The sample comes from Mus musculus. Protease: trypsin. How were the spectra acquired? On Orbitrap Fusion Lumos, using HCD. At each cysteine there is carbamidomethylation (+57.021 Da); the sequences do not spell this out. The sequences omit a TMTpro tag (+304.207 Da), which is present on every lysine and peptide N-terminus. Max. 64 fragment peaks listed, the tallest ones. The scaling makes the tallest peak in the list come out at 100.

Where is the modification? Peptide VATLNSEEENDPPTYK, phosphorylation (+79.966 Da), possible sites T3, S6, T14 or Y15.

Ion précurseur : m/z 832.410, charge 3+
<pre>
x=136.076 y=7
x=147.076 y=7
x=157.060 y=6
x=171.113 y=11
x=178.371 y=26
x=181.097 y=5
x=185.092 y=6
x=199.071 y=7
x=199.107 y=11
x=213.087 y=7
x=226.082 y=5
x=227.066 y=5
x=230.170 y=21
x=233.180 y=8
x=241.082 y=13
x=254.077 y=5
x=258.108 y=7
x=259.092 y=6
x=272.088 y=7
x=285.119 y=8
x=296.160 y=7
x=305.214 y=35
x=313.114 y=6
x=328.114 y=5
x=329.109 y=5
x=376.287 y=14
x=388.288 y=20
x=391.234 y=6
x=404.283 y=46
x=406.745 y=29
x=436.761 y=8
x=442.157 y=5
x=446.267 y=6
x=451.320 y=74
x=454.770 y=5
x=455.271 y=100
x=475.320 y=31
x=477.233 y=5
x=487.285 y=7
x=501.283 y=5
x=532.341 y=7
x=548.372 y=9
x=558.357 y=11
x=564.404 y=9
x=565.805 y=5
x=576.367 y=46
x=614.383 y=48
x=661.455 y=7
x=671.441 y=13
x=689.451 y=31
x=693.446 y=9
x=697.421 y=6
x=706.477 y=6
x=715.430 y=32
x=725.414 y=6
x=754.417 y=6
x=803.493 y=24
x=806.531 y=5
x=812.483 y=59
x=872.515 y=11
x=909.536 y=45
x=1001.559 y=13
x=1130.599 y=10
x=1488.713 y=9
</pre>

A modification at S6 accounts for b3 at 576.367, b4 at 689.451 and b5 at 803.493, whereas one at T3 does not. Checked against y5++ at 455.271, y4 at 812.483 and y5 at 909.536: S6 fits, no fit for T14. y5++ at 455.271, y2 at 614.383 and y4 at 812.483 can be explained by S6 but not by Y15. The peptide is VATLNS[Phospho]EEENDPPTYK; the site is S6.

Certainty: confident, 99%
Annotated peaks: imm(Y) (136.076), int. PT-CO (171.113), int. PT-H2O (181.097), int. DP-CO (185.092), int. PT (199.107), int. DP (213.087), int. EE-H2O (241.082), int. EE (259.092), int. PPT (296.160), tag ion (305.214), a1 (376.287), b1 (404.283), y4++ (406.745), y5-H2O++ (446.267), y1 (451.320), y5++ (455.271), b2 (475.320), a3 (548.372), b3-H2O (558.357), b3 (576.367), y2 (614.383), a4 (661.455), b4-H2O (671.441), b4 (689.451), y3-H2O (697.421), y3 (715.430), b5 (803.493), y4 (812.483), b6-H3PO4 (872.515), y5 (909.536), b7-H3PO4 (1001.559), b8-H3PO4 (1130.599), b11-H3PO4 (1488.713)